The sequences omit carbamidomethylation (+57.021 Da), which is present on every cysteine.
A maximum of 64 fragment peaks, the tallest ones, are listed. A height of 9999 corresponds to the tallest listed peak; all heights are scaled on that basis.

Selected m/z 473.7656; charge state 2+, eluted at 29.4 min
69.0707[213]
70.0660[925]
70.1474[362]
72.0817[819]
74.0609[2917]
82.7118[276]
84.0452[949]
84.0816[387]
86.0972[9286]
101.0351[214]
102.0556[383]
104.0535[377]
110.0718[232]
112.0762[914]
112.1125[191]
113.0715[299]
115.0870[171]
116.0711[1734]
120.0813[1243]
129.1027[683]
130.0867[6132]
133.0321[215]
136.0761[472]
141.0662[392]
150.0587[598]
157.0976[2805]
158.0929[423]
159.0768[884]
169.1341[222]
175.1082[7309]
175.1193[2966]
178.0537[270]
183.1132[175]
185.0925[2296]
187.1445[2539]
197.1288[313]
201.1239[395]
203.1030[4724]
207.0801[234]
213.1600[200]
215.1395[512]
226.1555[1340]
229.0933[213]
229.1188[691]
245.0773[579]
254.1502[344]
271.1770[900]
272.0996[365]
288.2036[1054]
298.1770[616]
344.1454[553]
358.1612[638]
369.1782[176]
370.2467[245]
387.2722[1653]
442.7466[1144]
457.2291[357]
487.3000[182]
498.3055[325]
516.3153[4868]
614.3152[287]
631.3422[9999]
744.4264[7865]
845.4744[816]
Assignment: TTIDEVLR, probability 99%
Mods: none | Molecular formula: C40H71N11O15 | Monoisotopic mass: 945.5131 Da | Precursor mass error: +3.7 ppm | Matched intensity: 73% | Bond coverage: 7 of 7 | Neutral mass: 945.517 Da | Order not shown by the fragments: none
Identified fragments:
m/z 175.1193: y1 +R
m/z 288.2036: y2 +L
m/z 387.2722: y3 +V
m/z 516.3153: y4 +E
m/z 631.3422: y5 +D
m/z 744.4264: y6 +I
m/z 845.4744: y7 +T
m/z 203.1030: b2 +TT
m/z 158.0929: y1-NH3
m/z 271.1770: y2-NH3
m/z 370.2467: y3-NH3
m/z 498.3055: y4-H2O
m/z 614.3152: y5-NH3
m/z 185.0925: b2-H2O
m/z 298.1770: b3-H2O
m/z 74.0609: a1
m/z 175.1082: a2
m/z 187.1445: TI-CO internal
m/z 197.1288: TI-H2O internal
m/z 201.1239: ID-CO internal
m/z 213.1600: VL internal
m/z 215.1395: TI internal
m/z 229.1188: ID internal
m/z 245.0773: DE internal
m/z 344.1454: DEV internal
m/z 358.1612: IDE internal
m/z 457.2291: IDEV internal
m/z 72.0817: V immonium
m/z 84.0452: E-H2O immonium
m/z 86.0972: L/I immonium
m/z 102.0556: E immonium

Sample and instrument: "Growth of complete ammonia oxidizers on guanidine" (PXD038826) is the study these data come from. The sample was taken from Candidatus Nitrospira inopinata. Proteins were proteolysed with trypsin. Setup: Q Exactive HF, HCD.